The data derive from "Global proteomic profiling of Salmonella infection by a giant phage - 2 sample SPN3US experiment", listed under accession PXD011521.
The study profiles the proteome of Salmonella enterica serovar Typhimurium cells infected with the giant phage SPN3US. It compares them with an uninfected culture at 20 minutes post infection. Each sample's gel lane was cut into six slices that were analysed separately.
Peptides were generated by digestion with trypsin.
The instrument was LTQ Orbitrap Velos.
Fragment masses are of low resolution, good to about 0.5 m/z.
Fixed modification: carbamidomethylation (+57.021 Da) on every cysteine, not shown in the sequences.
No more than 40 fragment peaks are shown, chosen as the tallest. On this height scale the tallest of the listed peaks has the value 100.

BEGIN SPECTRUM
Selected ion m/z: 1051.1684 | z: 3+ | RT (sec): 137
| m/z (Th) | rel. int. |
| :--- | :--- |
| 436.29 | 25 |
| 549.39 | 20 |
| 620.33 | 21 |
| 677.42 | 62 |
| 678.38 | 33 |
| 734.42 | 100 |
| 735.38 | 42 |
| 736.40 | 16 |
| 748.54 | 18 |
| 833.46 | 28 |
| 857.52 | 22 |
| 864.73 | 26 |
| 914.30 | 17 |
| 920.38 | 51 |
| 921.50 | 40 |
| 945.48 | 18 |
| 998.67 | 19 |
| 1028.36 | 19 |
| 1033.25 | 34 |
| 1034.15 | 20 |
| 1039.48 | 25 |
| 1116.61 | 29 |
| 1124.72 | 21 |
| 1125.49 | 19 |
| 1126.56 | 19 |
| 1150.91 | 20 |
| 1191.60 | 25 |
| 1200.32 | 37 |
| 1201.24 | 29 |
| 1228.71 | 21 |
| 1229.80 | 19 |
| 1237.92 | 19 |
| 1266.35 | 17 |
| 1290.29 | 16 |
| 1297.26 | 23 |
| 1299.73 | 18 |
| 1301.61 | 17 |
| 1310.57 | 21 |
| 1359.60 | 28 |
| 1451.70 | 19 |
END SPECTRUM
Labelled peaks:
ion	m/z
y4	436.29
y5	549.39
y6	620.33
y7	677.42
y8	734.42
y9	833.46
y10	920.38
y23++	1126.56
b22++	1116.61
b14-H2O	1359.60
y7 isotope	678.38
y8 isotope	735.38
Interpretation: SLLNQN[Deamidated]GDGYGGSLTYAIGEGYSVGGAITTSK, probability 60%; SLLN[Deamidated]QNGDGYGGSLTYAIGEGYSVGGAITTSK, probability 10%; SLLNQ[Deamidated]NGDGYGGSLTYAIGEGYSVGGAITTSK, probability 10%